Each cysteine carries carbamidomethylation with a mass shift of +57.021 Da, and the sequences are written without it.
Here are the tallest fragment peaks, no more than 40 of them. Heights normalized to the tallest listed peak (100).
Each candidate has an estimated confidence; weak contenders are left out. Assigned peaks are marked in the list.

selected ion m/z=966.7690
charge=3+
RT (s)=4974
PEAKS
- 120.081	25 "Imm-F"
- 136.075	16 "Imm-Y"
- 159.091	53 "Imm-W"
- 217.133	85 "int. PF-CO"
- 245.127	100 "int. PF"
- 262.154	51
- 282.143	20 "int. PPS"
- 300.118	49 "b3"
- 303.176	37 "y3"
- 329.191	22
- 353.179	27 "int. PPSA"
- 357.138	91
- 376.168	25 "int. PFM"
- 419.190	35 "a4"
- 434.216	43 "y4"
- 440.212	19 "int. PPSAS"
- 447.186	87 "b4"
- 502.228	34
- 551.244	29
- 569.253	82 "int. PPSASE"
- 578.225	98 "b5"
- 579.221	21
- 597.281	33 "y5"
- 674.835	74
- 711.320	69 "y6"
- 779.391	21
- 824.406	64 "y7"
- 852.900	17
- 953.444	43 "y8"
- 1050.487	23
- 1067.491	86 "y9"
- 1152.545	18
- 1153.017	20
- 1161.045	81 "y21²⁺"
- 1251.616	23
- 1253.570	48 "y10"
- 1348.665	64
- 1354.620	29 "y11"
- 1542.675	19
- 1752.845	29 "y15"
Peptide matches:
1) SDPFMPPSASEPLSTTWNELNYMGGR[+14.0157]: 85%
Modified residues: methylation on R26
Calculated monoisotopic mass: 2897.3000 Da
Precursor error: -5.1 ppm
Explained intensity: 71%
Protein match: A-kinase anchor protein 8 (Akap8, Q9DBR0)
Residues: 207-232
Neutral mass: 2897.285 Da

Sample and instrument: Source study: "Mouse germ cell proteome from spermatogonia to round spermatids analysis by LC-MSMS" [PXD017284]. Sample species: Mus musculus. Protease: trypsin. MS instrument: Q Exactive HF | fragmentation: HCD.